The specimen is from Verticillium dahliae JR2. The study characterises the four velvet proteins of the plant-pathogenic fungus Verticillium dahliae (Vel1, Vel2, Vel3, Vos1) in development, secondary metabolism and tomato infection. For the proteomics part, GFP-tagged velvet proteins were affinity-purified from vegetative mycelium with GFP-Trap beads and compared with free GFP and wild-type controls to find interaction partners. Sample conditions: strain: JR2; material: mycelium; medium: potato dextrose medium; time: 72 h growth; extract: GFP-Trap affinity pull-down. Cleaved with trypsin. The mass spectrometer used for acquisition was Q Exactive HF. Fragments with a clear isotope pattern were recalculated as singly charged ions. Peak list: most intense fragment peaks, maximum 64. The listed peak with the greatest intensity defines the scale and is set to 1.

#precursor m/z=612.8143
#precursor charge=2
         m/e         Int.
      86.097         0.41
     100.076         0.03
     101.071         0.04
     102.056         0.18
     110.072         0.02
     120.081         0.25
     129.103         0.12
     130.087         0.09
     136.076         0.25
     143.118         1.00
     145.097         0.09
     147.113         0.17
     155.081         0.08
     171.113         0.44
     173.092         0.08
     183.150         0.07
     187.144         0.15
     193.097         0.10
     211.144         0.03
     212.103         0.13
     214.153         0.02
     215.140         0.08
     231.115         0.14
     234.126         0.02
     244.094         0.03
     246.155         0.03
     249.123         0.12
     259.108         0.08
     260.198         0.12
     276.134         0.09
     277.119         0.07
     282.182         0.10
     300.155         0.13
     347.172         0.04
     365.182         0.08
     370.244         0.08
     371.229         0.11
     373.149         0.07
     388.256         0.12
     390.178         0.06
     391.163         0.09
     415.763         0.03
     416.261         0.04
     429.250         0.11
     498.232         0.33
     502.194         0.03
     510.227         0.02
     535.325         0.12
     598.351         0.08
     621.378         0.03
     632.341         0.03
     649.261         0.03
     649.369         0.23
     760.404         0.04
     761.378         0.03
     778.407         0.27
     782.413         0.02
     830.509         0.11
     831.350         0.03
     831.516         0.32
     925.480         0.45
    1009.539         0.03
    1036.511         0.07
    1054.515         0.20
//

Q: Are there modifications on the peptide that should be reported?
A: The answer is no.

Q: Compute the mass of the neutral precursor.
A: A neutral mass of 1223.614 Da follows from (m/z − 1.00728) × 2.

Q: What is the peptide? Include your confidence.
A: GLEFENFQLK
Match confidence: very strong, 99%

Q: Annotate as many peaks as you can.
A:
86.097	L/I immonium
101.071	Q immonium
102.056	E immonium
120.081	F immonium
129.103	y1-H2O
130.087	y1-NH3
143.118	a2
147.113	y1
171.113	b2
244.094	internal-EN
249.123	internal-EF-CO
259.108	internal-EF-H2O
260.198	y2
276.134	internal-FQ
277.119	internal-EF
300.155	b3
370.244	y3-H2O
371.229	y3-NH3
373.149	internal-FEN-H2O
388.256	y3
390.178	internal-NFQ
391.163	internal-FEN
535.325	y4
632.341	y5-NH3
649.369	y5
760.404	y6-H2O
761.378	y6-NH3
778.407	y6
925.480	y7
1036.511	y8-H2O
1054.515	y8